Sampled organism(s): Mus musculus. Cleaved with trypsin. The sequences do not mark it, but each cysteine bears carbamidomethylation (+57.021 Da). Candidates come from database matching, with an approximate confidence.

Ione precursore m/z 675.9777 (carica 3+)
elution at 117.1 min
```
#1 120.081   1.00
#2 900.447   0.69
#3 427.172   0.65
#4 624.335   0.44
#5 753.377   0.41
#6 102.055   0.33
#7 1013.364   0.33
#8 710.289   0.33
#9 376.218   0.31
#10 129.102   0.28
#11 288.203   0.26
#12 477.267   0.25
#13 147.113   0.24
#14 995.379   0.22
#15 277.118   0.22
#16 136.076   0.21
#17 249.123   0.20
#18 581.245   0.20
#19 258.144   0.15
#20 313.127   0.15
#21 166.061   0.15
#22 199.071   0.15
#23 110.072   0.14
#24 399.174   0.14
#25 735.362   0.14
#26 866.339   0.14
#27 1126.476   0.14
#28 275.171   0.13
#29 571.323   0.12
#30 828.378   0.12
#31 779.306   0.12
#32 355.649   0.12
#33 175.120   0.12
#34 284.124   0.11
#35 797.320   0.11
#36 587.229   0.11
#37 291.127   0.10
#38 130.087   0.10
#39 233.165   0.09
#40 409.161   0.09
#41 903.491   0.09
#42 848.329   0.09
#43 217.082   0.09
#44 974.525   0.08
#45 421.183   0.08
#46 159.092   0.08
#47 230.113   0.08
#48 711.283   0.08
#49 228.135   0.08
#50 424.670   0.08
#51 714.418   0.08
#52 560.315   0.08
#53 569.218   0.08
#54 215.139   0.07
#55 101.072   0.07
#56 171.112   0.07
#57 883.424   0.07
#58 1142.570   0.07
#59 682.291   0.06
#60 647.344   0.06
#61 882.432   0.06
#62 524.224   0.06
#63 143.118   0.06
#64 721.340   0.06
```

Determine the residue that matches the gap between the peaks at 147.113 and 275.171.
For a gap of 128.058, the match is glutamine (Q), with residue mass 128.059.

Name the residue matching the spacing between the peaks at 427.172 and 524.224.
Gap: 97.052 | Match: proline (P) | Residue mass: 97.053

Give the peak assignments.
101.072 immonium Q, 102.055 immonium E, 110.072 immonium H, 120.081 immonium F, 129.102 y1-H2O, 130.087 y1-NH3, 147.113 y1, 166.061 b1, 199.071 internal-ES-H2O, 217.082 internal-ES, 230.113 internal-TQ, 249.123 internal-FT, 258.144 y2-NH3, 275.171 y2, 277.118 internal-FE, 284.124 internal-PGE, 291.127 b5^2, 313.127 b2, 355.649 b6^2, 376.218 y3, 399.174 a3, 409.161 b3-H2O, 427.172 b3, 477.267 y4, 524.224 b4, 581.245 b5, 587.229 internal-PGESSE, 624.335 y5, 682.291 a6, 710.289 b6, 735.362 y6-H2O, 753.377 y6, 779.306 b7-H2O, 797.320 b7, 866.339 b8-H2O, 882.432 y7-H2O, 883.424 y7-NH3, 900.447 y7, 995.379 b9-H2O, 1126.476 b10, 1142.570 y9

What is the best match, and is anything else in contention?
(+27.99)-HFNPGESSEIFEFTTQK (85%); alternatively another sequence or form (15%)

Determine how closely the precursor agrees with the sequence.
The error is -0.2 ppm relative to the theoretical m/z of 675.9778.

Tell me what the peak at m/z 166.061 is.
m/z 166.061 is labelled b1, which refers to the first residue (H), charge 1+.